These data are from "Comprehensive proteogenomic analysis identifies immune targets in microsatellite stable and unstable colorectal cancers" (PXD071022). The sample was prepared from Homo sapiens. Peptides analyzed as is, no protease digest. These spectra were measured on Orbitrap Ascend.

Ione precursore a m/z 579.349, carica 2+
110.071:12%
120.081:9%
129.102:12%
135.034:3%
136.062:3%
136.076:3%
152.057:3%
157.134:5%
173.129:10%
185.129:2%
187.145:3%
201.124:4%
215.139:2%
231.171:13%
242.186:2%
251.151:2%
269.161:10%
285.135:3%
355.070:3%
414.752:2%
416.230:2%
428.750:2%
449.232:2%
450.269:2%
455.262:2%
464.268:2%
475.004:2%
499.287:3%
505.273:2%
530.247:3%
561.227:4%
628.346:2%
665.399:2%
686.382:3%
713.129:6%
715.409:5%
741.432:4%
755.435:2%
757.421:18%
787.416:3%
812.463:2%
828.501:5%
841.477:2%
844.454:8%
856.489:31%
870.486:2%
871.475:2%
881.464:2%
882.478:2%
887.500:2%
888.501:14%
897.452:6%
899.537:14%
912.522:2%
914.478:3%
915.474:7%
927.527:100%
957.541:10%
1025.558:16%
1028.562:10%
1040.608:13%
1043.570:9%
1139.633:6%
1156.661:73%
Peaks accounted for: 231.171 (y2+ +LV), 215.139 (b2+ +TL), 686.382 (b6+), 757.421 (b7+ +A), 856.489 (b8+ +V), 428.750 (b8++), 927.527 (b9+ +A), 464.268 (b9++), 1040.608 (b10+ +L), 812.463 (y8-H2O+), 455.262 (b9-H2O++), 187.145 (a2+), 899.537 (a9+)
Match: TLIRSDAVALV
How sure: firm, 99%
Alternatives: n/a
Molecular formula: C51H92N14O16; Monoisotopic mass: 1156.6816 Da; Share of listed intensity explained: 40%; Bond coverage: 6 of 10; Observed mass: 1156.683 Da; Residues whose order the peaks leave open: T1-L2, I3-D6
Probably mixed in: KLQEQIFHL (2+, m/z 578.33): 242.186 (b2+), 269.161 (y2+), 416.230 (y3+), 499.287 (b4+), 887.500 (b7+), 914.478 (y7+)